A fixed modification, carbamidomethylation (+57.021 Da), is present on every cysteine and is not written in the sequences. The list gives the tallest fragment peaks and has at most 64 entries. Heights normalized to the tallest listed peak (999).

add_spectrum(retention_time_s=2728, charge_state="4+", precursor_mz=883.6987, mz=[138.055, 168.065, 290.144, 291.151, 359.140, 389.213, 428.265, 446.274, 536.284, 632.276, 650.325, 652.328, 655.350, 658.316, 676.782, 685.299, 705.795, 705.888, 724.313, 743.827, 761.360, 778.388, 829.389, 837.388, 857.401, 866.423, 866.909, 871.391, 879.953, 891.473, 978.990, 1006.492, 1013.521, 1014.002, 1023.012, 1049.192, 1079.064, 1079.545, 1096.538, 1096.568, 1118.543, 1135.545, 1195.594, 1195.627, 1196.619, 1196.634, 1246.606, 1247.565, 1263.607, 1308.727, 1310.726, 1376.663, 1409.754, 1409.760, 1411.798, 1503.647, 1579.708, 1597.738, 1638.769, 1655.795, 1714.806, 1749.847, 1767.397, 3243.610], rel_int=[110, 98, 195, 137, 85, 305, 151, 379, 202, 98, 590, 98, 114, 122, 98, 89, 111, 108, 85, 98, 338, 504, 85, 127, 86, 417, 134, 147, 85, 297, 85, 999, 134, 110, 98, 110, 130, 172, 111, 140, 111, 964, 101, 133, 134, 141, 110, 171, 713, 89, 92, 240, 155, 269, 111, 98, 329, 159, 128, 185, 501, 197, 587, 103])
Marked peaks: 290.144 = y2 +DR | 389.213 = y3 +V | 536.284 = y4 +F | 650.325 = y5 +N | 778.388 = y6 +Q | 891.473 = y7 +L | 1006.492 = y8 +D | 1135.545 = y9 +E | 1263.607 = y10 +Q | 1376.663 = y11 +L | 658.316 = b5 | 1096.568 = b9 | 1195.627 = b10 +V | 1308.727 = b11 +L | 1409.760 = b12 +T | 761.360 = y6-NH3 | 1079.545 = b9-NH3 | 359.140 = internal PTC | 1196.634 = b10 isotope
Ranking:
  DKEERPDLIVLTPTCTSSILQEDLQNFVDR [secure]
Modifications: only the fixed ones
Elemental formula: C151H247N41O54S
Explained intensity: 48%
Backbone bonds with an ion: 15 of 29
Stretches of unproven order: D1-R5, P6-I9, P13-I19, D29-R30

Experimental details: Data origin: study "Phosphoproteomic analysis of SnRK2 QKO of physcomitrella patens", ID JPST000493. Conditions of this sample: organism: Physcomitrella patens. The enzyme used for digestion was trypsin. MS instrument: TripleTOF 5600.